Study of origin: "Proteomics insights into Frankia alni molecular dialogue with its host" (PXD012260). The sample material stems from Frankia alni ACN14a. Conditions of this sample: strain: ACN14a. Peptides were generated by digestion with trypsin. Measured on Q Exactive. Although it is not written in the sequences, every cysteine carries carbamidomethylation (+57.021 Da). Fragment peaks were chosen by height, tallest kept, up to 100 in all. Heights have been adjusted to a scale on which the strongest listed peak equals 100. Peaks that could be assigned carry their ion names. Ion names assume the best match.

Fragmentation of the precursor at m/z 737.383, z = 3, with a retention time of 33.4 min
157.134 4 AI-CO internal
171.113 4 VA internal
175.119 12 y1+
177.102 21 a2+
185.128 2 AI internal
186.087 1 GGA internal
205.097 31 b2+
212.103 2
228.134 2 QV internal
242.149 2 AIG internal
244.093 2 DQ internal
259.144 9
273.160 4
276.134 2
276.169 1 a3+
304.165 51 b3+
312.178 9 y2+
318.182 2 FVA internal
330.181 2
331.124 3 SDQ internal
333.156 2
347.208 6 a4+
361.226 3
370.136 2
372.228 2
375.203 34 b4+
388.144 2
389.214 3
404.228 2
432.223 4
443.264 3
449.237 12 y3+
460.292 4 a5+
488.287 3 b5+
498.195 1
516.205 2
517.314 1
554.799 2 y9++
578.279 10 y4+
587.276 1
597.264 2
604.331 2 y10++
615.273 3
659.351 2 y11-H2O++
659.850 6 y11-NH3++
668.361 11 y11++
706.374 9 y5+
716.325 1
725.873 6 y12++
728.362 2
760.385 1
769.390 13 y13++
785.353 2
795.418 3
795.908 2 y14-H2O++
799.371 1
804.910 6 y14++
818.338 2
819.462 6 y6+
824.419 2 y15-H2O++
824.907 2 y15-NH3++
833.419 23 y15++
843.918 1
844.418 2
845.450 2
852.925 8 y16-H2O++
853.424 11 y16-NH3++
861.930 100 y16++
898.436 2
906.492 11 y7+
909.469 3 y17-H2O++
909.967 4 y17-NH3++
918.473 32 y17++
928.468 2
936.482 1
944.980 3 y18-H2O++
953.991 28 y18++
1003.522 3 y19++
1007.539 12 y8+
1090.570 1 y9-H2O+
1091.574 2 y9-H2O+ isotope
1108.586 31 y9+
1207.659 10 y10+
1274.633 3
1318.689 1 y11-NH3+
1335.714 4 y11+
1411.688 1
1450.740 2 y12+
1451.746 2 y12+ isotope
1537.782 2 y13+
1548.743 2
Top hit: GFVAIGGASDQVTTSLKEHHR, 0.99
Calculated monoisotopic mass: 2209.1240 Da; Matched intensity: 88%; Organism: Frankia alni; Order not fixed by the main ion series: G1-F2